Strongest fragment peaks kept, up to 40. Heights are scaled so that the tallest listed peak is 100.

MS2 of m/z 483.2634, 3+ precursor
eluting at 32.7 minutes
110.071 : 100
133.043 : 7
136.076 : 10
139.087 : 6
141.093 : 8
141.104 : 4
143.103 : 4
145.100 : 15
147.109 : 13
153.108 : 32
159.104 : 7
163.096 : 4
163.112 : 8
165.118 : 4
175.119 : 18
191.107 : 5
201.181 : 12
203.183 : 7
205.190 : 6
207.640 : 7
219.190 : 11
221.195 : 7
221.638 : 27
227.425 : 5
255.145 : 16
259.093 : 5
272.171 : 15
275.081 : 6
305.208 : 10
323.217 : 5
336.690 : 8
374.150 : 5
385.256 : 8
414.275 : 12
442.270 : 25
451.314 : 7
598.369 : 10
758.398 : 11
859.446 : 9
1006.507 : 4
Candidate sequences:
1. [iTRAQ8plex]-HFTC[Carbamidomethyl]NVLPR	high
Precursor mass error: -1.7 ppm
Backbone bonds with an ion: 7 of 8
Neutral mass: 1446.768 Da
Stretches of unproven order: N5-V6
Interpreted peaks: 110.071 immonium H; 133.043 immonium C(cam); 175.119 y1; 221.638 b1²⁺; 255.145 y2-NH3; 272.171 y2; 275.081 internal C[Carbamidomethyl]N; 336.690 b3-H2O²⁺; 374.150 internal C[Carbamidomethyl]NV; 385.256 y3; 414.275 a1; 442.270 b1; 598.369 y5; 758.398 y6; 859.446 y7; 1006.507 y8

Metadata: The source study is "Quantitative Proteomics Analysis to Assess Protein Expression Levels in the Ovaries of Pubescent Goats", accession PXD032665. The sample originates from Capra hircus. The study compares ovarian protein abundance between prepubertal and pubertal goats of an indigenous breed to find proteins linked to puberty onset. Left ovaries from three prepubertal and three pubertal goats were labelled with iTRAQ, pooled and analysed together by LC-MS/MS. The proteins underwent trypsin digestion. Data acquired on Q Exactive HF.